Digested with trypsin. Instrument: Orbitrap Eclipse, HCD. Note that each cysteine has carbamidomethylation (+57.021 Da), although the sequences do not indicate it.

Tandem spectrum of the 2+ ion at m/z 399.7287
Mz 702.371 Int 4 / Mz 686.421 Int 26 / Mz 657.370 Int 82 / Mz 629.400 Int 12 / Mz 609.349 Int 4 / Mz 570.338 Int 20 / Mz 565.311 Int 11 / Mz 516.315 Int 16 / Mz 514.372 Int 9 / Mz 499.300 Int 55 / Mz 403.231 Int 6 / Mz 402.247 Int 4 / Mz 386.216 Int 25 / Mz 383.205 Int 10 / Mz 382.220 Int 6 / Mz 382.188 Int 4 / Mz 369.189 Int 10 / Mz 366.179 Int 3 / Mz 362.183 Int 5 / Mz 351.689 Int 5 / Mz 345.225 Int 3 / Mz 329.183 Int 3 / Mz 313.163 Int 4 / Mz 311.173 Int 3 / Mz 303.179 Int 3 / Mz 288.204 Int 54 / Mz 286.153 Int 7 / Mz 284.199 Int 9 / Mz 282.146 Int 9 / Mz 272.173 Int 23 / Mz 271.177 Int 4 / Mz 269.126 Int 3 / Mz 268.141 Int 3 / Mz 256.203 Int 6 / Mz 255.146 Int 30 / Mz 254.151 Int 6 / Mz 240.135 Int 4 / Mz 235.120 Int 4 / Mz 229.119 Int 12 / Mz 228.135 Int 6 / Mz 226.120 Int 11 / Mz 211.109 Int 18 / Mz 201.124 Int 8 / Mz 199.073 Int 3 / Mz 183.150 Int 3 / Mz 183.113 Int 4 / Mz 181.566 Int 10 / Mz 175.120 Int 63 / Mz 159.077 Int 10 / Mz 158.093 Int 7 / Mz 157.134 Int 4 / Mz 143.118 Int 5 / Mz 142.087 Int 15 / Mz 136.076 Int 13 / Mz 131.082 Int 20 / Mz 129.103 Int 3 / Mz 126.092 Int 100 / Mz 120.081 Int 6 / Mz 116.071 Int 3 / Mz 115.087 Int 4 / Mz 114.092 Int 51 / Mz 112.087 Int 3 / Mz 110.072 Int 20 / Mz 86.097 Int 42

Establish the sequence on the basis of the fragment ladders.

Precursor (2+) at m/z 399.7287: neutral mass 797.443 Da.

y series | from C-terminus | start H2O + H+ (19.018):
y1 175.120: +156.102 = R
y2 272.173: +97.053 = P
y3 386.216: +114.043 = N
y4 499.300: +113.084 = L/I
y5 570.338: +71.038 = A
y6 657.370: +87.032 = S
Interval from the last y ion to the full peptide (MH+): 141.08 = V with the terminal +42.01

The b series is read from the N-terminus and starts from a proton (1.007):
b1 142.087: +141.080 = V with the terminal +42.01
b2 229.119: +87.032 = S

This spectrum was matched to (ac)-VSALNPR, which has a computed mass of 797.440 Da. The ladders do not distinguish L from I.

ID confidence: confident
Ions assigned: 86.097 is immonium L/I | 112.087 is immonium R-NH3 | 114.092 is a1 | 131.082 is SA-CO internal | 142.087 is b1 | 158.093 is y1-NH3 | 159.077 is SA internal | 175.120 is y1 | 201.124 is a2 | 211.109 is b2-H2O | 228.135 is LN internal | 229.119 is b2 | 255.146 is y2-NH3 | 272.173 is y2 | 282.146 is b3-H2O | 369.189 is y3-NH3 | 386.216 is y3 | 499.300 is y4 | 570.338 is y5 | 657.370 is y6